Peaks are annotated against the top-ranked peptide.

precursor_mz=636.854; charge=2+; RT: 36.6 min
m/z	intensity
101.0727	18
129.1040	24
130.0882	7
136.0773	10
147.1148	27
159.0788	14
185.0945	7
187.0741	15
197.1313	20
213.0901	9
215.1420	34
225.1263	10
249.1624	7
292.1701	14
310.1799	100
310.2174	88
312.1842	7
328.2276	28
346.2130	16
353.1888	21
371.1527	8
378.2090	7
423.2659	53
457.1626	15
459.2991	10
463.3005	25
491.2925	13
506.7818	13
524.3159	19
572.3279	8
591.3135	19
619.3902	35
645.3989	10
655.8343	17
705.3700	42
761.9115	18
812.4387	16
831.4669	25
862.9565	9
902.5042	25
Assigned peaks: 147.1148 (y1+ +K), 346.2130 (y3+ +AQ), 459.2991 (y4+ +I), 645.3989 (y6+ +SV), 831.4669 (y8+ +GE), 902.5042 (y9+ +A), 572.3279 (y11++ +LQ), 129.1040 (y1-H2O+), 130.0882 (y1-NH3+), 506.7818 (y10-H2O++), 225.1263 (b2-H2O+), 353.1888 (b3-H2O+), 215.1420 (a2+), 101.0727 (imm. Q)
Call: ELQAGESVIAQK - 0.99
PTMs: none; Share of listed intensity explained: 29%; Bonds covered: 7 of 11; Organism: Carnobacterium maltaromaticum; Neutral mass: 1271.693 Da

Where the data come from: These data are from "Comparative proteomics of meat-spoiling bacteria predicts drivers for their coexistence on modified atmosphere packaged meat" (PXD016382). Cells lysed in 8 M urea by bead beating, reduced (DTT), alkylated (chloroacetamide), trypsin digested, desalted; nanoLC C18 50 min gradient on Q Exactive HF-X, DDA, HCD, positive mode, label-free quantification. Sample conditions: material: bacterial cells; medium: meat simulation medium; time: exponential growth phase. Digest: trypsin. For these measurements the instrument was Q Exactive HF-X and fragmentation was done by HCD.